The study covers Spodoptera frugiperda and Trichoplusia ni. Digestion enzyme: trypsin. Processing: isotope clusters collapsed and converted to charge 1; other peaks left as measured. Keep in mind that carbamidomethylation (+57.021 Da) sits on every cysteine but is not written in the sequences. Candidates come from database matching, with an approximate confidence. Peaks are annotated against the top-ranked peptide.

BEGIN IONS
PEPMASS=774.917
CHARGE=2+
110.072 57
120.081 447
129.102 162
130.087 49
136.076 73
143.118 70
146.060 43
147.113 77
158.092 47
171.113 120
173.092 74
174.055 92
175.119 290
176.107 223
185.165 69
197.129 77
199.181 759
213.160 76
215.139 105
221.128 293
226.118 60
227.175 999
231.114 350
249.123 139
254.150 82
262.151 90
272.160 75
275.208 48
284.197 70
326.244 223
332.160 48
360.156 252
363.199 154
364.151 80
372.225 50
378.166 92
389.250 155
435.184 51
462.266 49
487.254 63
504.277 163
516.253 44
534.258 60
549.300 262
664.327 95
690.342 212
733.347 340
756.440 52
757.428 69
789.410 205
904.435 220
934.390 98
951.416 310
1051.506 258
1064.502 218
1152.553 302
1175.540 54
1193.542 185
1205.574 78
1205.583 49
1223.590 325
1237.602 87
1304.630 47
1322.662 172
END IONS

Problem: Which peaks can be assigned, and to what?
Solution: 120.08 imm(F) | 129.10 y(1)-H2O | 130.09 y(1)-NH3 | 143.12 VA-CO internal | 147.11 y(1) | 171.11 VA internal | 173.09 AT internal | 185.17 LV-CO internal | 199.18 a(2) | 213.16 LV internal | 221.13 TF-CO internal | 227.18 b(2) | 231.11 TF-H2O internal | 249.12 TF internal | 254.15 VAT-H2O internal | 272.16 VAT internal | 275.21 y(2) | 284.20 LVA internal | 326.24 b(3) | 364.15 TFD internal | 372.23 y(3)-NH3 | 389.25 y(3) | 435.18 ATFD internal | 487.25 y(4)-NH3 | 504.28 y(4) | 690.34 y(6) | 789.41 y(7) | 904.44 y(8) | 1051.51 y(9) | 1152.55 y(10) | 1205.58 y(11)-H2O | 1223.59 y(11) | 1322.66 y(12)

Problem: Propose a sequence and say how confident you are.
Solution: LLVATFDVADDNKK (confident)

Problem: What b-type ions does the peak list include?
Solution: b2 and b3.

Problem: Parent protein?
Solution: LOW QUALITY PROTEIN: eIF-2-alpha kinase activator GCN1 (LOC118266886, A0A9R0EI93, Spodoptera frugiperda), residues 1113 to 1126; it is shared, with other genes numbering 1.

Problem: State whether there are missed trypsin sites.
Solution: Total missed: 1 (after K13).